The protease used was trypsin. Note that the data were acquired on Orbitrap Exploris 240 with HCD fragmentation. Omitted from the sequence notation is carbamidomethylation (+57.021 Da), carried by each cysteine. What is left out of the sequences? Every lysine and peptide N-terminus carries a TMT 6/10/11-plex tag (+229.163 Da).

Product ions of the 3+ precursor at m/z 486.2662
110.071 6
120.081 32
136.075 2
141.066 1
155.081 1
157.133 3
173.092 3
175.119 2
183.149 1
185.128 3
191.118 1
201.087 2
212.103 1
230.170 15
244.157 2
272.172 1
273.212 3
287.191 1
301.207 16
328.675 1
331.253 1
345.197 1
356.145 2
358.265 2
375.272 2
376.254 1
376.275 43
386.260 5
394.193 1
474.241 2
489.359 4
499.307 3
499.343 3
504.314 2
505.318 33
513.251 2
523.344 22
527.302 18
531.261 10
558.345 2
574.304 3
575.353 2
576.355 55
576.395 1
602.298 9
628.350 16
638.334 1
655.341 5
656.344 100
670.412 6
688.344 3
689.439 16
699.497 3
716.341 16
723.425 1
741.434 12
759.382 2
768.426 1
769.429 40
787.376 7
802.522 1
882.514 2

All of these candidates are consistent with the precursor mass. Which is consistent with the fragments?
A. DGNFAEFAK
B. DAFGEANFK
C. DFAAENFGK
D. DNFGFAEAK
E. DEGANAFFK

Best fit: E

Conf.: very strong
Fragment matches: 376.275 (y1); 120.081 (immonium F); 523.344 (y2); 716.341 (b5); 230.170 (intact tag); 531.261 (b3); 602.298 (b4); 787.376 (b6); 670.412 (y3); 688.344 (a5); 574.304 (a4); 759.382 (a6); 513.251 (b3-H2O); 474.241 (b2); 358.265 (y1-H2O); 345.197 (b1)